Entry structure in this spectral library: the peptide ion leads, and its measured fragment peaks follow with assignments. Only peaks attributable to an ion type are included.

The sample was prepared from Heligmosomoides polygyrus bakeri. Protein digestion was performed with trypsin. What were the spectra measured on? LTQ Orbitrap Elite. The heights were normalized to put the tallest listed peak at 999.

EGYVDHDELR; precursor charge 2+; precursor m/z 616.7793
102.0542,13[a1] 110.0705,30[H immonium] 136.0750,278[Y immonium] 159.0762,16[a2] 175.1177,96[y1] 221.0915,16[internal GY] 235.1440,36[internal YV-CO] 253.0924,17[internal DH]
263.1397,12[internal YV] 288.2028,162[y2] 332.1225,50[b3-H2O] 335.1692,113[y5(2+)] 350.1344,191[b3] 392.6820,135[y6(2+)] 417.2455,81[y3] 421.2094,17[a4]
431.1934,20[b4-H2O] 433.2104,21[y7-H2O(2+)] 442.2171,191[y7(2+)] 449.2025,14[b4] 523.7493,184[y8(2+)] 532.2733,124[y4] 552.2592,209[y9(2+)] 564.2301,15[b5]
607.7753,999[precursor-H2O(2+)] 669.3318,264[y5] 701.2846,16[b6] 784.3583,460[y6] 798.3030,27[b7-H2O] 816.3159,28[b7] 883.4265,207[y7] 927.3409,43[b8-H2O]
945.3563,48[b8] 1046.4917,39[y8] 1103.5103,21[y9]
Chance of being right: 0.99

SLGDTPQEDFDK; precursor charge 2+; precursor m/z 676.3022
147.1124,27[y1] 173.1278,999[a2] 201.1231,314[b2] 217.0820,25[internal DT] 226.1190,26[internal PQ] 258.1449,63[b3] 262.1397,34[y2] 274.1035,77[internal GDT]
286.1380,25[internal LGD] 327.1637,18[internal TPQ] 355.1618,33[b4-H2O] 373.1704,57[b4] 387.1868,14[internal LGDT] 409.2086,41[y3] 439.6987,133[y7(2+)] 446.2261,13[a5]
456.2095,36[b5-H2O] 470.1886,34[internal PQED] 474.2204,65[b5] 481.2171,42[y8-H2O(2+)] 490.2229,45[y8(2+)] 524.2362,54[y4] 538.7310,14[y9-H2O(2+)] 567.2425,41[y10-H2O(2+)]
623.7838,15[y11-H2O(2+)] 632.7888,14[y11(2+)] 653.2788,50[y5] 667.3019,35[precursor-H2O(2+)] 732.2854,34[internal PQEDFD] 764.3120,12[y6-NH3] 781.3380,28[y6] 860.3780,19[y7-H2O]
878.3895,430[y7] 961.4269,11[y8-H2O] 979.4378,135[y8] 1094.4642,56[y9] 1133.4731,51[y10-H2O] 1151.4845,447[y10]
Chance of being right: 0.99

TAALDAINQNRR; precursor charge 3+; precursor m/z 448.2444
101.0701,23[Q immonium] 145.0963,300[a2] 173.0914,184[b2] 175.1184,21[y1] 244.1288,58[b3] 300.1550,28[internal ALD] 371.1925,18[internal AALD] 400.7277,15[y6(2+)]
436.2465,226[y7(2+)] 485.2467,12[y8-NH3(2+)] 493.7602,272[y8(2+)] 550.3024,307[y9(2+)] 577.3104,25[y10-NH3(2+)] 585.8201,999[y10(2+)] 621.3394,246[y11(2+)] 670.3385,33[y5-NH3]
783.4212,11[y6-NH3] 969.4855,19[y8-NH3]
Chance of being right: 0.99

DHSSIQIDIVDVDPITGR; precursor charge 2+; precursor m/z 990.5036
175.1185,35[y1] 232.1410,42[y2] 253.0928,586[b2] 322.1136,71[b3-H2O] 333.1870,48[y3] 340.1247,291[b3] 409.1464,220[b4-H2O] 427.1573,212[b4]
512.2460,76[a5] 522.2310,321[b5-H2O] 540.2413,244[b5] 543.3254,999[y5] 658.3542,171[y6] 668.2994,384[b6] 757.4207,191[y7] 781.3842,338[b7]
872.4482,277[y8] 896.4111,242[b8] 932.9966,132[y17(2+)] 971.5159,354[y9] 981.4999,544[precursor-H2O(2+)] 1009.4928,193[b9] 1084.5997,199[y10] 1108.5670,146[b10]
1199.6240,529[y11] 1223.5873,116[b11] 1312.7113,377[y12] 1322.6647,120[b12] 1422.7599,77[y13-H2O] 1437.6851,290[b13] 1440.7673,527[y13] 1553.8552,121[y14]
1640.8805,128[y15] 1727.9259,135[y16]
Chance of being right: 0.99